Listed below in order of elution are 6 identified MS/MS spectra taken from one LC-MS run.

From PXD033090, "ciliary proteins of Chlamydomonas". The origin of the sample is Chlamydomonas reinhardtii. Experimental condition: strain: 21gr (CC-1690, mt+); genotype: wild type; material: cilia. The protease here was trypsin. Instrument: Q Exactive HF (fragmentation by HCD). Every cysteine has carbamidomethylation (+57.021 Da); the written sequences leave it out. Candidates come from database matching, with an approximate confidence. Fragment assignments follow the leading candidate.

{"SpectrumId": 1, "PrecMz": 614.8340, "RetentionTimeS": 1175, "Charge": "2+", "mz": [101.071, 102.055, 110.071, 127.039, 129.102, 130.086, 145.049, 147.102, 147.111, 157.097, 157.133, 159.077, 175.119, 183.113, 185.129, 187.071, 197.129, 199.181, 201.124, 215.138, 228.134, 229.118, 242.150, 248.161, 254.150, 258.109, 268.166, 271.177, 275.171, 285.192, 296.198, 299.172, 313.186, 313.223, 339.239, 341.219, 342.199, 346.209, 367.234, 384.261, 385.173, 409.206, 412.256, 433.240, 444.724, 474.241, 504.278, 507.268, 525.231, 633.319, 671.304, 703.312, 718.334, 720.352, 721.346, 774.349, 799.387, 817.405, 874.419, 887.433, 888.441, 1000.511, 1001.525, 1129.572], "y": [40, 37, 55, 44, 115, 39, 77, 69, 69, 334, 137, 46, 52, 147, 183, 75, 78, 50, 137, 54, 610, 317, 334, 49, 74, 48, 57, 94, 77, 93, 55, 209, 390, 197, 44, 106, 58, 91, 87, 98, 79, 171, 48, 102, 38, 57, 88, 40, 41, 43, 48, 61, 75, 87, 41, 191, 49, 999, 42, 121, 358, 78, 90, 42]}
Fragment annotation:
- y(1), 147.111
- y(3), 275.171
- y(4), 346.209
- y(5), 433.240
- y(6), 504.278
- y(7), 633.319
- y(8), 720.352
- y(9), 817.405
- y(9)^2, 409.206
- y(10), 888.441
- y(10)^2, 444.724
- y(11), 1001.525
- b(2), 157.097
- b(3), 228.134
- b(4), 341.219
- b(5), 412.256
- y(1)-NH3, 130.086
- y(2)-NH3, 201.124
- y(9)-H2O, 799.387
- a(2), 129.102
- a(4), 313.223
- a(5), 384.261
- AL-CO internal, 157.133
- AS internal, 159.077
- AL internal, 185.129
- GAL internal, 242.150
- GALA internal, 313.186
- APSE internal, 385.173
- E immonium, 102.055
Candidate peptides: {"VGALAPSEASAGAK": "99%"}

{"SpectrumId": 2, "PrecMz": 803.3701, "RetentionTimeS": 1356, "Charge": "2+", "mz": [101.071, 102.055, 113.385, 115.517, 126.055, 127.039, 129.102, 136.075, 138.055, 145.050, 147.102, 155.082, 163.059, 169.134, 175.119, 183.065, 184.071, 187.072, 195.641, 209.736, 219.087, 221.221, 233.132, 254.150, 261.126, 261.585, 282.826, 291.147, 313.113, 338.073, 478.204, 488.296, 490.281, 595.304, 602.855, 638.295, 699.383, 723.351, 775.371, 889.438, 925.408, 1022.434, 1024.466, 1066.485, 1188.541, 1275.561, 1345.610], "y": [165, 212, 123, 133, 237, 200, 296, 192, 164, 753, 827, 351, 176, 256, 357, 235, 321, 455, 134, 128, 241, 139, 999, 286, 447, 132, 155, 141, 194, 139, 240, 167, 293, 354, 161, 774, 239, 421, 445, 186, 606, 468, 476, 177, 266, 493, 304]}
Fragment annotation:
- y(1), 175.119
- y(6), 723.351
- y(8), 925.408
- y(12), 1345.610
- b(2), 261.126
- b(3)-CH4SO, 254.150
- a(2), 233.132
- DQPH internal, 478.204
- Q immonium, 101.071
- Y immonium, 136.075
Candidate peptides: {"M(+15.99)LGTYVSDQPHADR": "90%"}

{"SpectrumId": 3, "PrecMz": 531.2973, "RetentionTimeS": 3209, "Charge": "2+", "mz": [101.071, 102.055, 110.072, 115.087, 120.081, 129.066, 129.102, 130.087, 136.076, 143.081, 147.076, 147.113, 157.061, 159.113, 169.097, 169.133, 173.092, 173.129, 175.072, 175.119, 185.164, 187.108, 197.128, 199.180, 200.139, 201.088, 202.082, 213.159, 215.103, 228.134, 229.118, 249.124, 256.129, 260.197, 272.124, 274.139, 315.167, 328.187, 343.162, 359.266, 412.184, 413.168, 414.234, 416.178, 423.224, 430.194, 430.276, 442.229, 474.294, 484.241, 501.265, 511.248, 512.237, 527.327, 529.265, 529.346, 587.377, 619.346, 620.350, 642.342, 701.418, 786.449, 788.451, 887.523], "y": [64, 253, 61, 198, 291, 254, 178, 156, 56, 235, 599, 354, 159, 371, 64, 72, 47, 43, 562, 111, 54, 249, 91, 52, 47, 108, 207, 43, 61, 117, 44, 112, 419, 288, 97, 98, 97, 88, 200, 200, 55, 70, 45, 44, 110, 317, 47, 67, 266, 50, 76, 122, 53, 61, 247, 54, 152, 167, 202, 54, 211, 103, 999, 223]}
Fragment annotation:
- y(1), 147.113
- y(2), 260.197
- y(3), 359.266
- y(4), 474.294
- y(5), 587.377
- y(6), 701.418
- y(7), 788.451
- y(8), 887.523
- b(2), 175.072
- b(3), 274.139
- y(1)-H2O, 129.102
- y(1)-NH3, 130.087
- b(2)-H2O, 157.061
- b(3)-H2O, 256.129
- b(4)-H2O, 343.162
- a(2), 147.076
- SV-CO internal, 159.113
- SV-H2O internal, 169.097
- VL-CO internal, 185.164
- SV internal, 187.108
- NI-CO internal, 200.139
- SN internal, 202.082
- VL internal, 213.159
- DV internal, 215.103
- NI internal, 228.134
- ID internal, 229.118
- SNI internal, 315.167
- IDV internal, 328.187
- VSNI internal, 414.234
- SNID internal, 430.194
- NIDV internal, 442.229
Candidate peptides: {"SSVSNIDVLK": "99%"}

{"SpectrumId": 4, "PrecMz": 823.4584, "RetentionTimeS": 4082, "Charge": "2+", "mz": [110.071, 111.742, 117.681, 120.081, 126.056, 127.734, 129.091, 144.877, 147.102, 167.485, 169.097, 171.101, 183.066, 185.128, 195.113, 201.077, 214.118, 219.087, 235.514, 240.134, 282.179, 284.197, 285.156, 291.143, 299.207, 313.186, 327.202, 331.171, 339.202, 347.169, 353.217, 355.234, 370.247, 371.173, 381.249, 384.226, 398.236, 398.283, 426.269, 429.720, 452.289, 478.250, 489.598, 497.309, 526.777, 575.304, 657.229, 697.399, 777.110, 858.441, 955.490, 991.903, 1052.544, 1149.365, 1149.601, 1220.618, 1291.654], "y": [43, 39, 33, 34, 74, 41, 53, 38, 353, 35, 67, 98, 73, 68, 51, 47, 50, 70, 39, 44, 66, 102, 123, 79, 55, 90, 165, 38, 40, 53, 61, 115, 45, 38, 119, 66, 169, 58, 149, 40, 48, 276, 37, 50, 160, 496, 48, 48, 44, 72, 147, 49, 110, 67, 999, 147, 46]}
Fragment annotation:
- y(10), 858.441
- y(10)^2, 429.720
- y(11), 955.490
- y(11)^2, 478.250
- y(12), 1052.544
- y(12)^2, 526.777
- y(13), 1149.601
- y(13)^2, 575.304
- y(14), 1220.618
- y(15), 1291.654
- b(2), 185.128
- b(3), 284.197
- b(4), 355.234
- b(5), 426.269
- b(6), 497.309
- AP internal, 169.097
- PP internal, 195.113
- AAA internal, 214.118
- AAP internal, 240.134
- VAAA internal, 313.186
Candidate peptides: {"ALVAAAPPPPATSAAAGGR": "90%"}

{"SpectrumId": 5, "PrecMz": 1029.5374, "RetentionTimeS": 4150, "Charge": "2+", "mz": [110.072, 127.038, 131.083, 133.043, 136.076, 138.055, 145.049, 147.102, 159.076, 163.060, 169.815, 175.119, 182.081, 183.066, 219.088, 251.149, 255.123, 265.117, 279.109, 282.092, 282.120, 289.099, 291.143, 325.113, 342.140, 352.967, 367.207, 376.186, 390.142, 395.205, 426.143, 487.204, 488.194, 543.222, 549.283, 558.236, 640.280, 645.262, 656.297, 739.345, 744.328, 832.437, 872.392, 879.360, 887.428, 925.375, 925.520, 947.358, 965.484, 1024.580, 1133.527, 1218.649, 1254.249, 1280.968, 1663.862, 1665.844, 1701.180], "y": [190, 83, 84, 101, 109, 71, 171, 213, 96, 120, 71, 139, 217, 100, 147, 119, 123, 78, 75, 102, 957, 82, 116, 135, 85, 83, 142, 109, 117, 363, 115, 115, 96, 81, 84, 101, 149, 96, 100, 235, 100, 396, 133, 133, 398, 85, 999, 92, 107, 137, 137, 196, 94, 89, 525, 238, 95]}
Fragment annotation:
- y(1), 175.119
- y(10), 925.520
- y(11), 1024.580
- y(13), 1218.649
- y(17), 1663.862
- y(17)^2, 832.437
- b(3), 282.120
- b(4), 395.205
- b(6), 549.283
- b(11), 1133.527
- a(4), 367.207
- HL internal, 251.149
- PGYQGH internal, 640.280
- H immonium, 110.072
- Y immonium, 136.076
Candidate peptides: {"SGHLPGYQGHVPGGVGAIAQR": "90%"}

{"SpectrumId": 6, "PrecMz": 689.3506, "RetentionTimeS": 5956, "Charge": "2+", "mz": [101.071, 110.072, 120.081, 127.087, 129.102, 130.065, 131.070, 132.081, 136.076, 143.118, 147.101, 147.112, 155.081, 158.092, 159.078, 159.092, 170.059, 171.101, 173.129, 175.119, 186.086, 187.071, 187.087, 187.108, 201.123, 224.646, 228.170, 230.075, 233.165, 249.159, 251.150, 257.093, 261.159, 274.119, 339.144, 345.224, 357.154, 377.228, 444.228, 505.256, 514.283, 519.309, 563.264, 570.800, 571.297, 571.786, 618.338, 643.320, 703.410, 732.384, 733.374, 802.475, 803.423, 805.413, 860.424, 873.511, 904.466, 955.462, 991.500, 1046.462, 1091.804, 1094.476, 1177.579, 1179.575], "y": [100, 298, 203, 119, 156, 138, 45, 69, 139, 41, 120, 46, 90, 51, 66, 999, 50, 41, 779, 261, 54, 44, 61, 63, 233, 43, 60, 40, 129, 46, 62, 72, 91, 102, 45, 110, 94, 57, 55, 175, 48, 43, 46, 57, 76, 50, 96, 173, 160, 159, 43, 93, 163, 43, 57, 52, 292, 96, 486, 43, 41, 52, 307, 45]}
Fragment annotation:
- y(1), 175.119
- y(3), 345.224
- y(4), 505.256
- y(5), 618.338
- y(6), 732.384
- y(7), 803.423
- y(8), 904.466
- y(9), 991.500
- y(10), 1177.579
- b(2), 201.123
- y(1)-NH3, 158.092
- y(8)-NH3^2, 444.228
- a(2), 173.129
- AN internal, 186.086
- WS internal, 274.119
- W immonium, 159.092
Candidate peptides: {"TVWSTANICGIR": "99%"}